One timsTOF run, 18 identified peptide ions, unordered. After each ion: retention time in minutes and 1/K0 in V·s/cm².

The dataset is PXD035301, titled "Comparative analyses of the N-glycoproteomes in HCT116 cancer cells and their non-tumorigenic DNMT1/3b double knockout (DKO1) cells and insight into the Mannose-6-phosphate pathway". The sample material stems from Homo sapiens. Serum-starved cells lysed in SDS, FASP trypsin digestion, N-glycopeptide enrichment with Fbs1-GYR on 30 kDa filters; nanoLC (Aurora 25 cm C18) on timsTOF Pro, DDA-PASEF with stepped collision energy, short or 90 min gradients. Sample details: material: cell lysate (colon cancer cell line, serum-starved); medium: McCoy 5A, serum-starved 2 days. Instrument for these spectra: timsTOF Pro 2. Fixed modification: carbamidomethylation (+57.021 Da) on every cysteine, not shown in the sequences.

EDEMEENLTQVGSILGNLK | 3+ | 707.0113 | 49.3 min | 0.950
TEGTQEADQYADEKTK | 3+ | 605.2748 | 10.2 min | 0.889
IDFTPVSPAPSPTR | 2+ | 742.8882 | 29.2 min | 1.010
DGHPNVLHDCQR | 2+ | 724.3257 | 7.6 min | 0.991
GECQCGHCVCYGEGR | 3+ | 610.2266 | 8.8 min | 0.834
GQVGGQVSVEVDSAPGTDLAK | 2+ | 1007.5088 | 28.3 min | 1.170
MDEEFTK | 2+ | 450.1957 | 12.7 min | 0.804
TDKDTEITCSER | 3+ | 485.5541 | 7.7 min | 0.790
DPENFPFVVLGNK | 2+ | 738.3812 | 44.2 min | 0.982
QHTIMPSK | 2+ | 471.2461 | 3.1 min | 0.831
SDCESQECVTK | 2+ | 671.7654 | 6.1 min | 0.926
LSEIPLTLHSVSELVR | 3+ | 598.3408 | 41.7 min | 0.842
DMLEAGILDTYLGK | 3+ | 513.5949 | 48.0 min | 0.841
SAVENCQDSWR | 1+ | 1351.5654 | 13.8 min | 1.538
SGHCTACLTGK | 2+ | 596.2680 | 2.0 min | 0.878
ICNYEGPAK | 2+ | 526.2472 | 9.8 min | 0.863
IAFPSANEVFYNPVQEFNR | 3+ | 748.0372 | 48.1 min | 0.983
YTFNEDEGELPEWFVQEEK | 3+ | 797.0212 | 44.7 min | 1.010